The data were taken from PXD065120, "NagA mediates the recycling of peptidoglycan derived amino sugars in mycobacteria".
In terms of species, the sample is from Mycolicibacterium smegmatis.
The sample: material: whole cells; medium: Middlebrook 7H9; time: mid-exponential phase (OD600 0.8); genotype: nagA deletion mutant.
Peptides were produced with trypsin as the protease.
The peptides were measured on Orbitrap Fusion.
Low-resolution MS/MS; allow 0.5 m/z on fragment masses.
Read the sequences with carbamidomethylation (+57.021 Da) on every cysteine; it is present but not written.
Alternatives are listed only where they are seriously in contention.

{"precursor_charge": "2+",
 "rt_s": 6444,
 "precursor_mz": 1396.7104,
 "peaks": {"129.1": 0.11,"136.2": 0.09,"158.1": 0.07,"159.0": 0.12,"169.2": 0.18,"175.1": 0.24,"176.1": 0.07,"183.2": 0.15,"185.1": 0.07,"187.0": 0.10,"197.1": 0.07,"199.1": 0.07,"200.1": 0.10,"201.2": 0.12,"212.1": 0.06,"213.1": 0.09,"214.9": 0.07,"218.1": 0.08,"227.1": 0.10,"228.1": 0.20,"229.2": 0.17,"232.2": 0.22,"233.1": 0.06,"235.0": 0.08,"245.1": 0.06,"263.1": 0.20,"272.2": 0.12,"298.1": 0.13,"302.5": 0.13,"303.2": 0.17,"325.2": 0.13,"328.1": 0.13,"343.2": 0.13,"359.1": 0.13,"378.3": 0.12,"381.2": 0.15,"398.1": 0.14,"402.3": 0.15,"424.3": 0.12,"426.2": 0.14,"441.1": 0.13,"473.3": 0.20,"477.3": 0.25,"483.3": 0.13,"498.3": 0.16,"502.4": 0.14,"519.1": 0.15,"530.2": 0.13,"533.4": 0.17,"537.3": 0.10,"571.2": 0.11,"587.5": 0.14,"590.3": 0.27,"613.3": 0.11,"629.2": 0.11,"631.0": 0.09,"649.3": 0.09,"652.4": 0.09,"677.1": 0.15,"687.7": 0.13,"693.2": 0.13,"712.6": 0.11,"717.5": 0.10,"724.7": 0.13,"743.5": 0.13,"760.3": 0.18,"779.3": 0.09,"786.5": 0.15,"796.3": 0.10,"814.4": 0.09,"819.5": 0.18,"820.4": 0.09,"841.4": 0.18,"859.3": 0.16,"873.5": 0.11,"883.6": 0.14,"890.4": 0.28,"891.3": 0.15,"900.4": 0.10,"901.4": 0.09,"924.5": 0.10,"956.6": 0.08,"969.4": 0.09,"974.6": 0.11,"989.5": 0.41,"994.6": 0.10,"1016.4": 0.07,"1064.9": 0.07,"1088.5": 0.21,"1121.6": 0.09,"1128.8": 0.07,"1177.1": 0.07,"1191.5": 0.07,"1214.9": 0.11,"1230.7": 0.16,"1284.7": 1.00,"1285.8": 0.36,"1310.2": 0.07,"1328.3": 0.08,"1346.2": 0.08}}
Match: FDVDLSTVDGSGTTIPVVVANMTAVAGR [0.99]
Modifications: none; Monoisotopic mass: 2791.4062 Da; Precursor error: +0.0 ppm; Explained intensity: 35%; Bonds covered: 13 of 27; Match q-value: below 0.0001; Organism: Mycolicibacterium smegmatis; Measured neutral mass: 2791.406 Da
Ion assignments: 175.1 is y1; 232.2 is y2; 303.2 is y3; 402.3 is y4; 473.3 is y5; 819.5 is y8; 890.4 is y9; 989.5 is y10; 1088.5 is y11; 1284.7 is y13; 263.1 is b2; 477.3 is b4; 590.3 is b5; 158.1 is y1-NH3; 245.1 is b2-H2O; 760.3 is b7-H2O; 235.0 is a2; 649.3 is a6; 820.4 is y8 13C; 891.3 is y9 13C; 1285.8 is y13 13C